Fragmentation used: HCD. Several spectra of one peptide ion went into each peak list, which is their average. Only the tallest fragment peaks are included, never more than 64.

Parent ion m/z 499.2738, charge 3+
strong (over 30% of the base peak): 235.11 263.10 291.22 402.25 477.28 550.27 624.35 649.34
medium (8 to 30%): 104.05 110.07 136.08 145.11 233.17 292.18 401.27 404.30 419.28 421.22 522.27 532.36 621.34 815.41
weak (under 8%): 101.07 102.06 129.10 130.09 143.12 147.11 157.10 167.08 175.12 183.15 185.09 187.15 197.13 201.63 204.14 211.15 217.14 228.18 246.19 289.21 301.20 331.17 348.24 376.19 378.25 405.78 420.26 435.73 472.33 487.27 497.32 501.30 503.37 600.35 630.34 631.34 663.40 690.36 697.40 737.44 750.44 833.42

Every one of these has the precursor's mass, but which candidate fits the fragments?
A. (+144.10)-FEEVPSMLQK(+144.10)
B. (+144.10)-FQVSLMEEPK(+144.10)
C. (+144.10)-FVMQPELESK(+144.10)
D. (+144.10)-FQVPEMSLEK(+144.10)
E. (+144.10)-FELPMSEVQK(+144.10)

Answer: A
Matched b and y ions per candidate: 10 for A, 2 for B, 4 for C, 3 for D and 5 for E.

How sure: 0.99
Peaks accounted for: y1 = 291.22 | b3 = 550.27 | b4 = 649.34 | y2-NH3 = 402.25 | y3 = 532.36 | y2 = 419.28 | whole tag = 145.11 | imm. M = 104.05 | y2-H2O = 401.27 | a3 = 522.27 | b2 = 421.22 | b1 = 292.18 | b6-H2O = 815.41 | a4 = 621.34 | y5 = 750.44 | y4 = 663.40 | PS-H2O internal = 167.08 | PS internal = 185.09 | imm. E = 102.06 | PS-CO internal = 157.10 | b6 = 833.42 | imm. Q = 101.07 | y2-NH3 2+ = 201.63 | VP internal = 197.13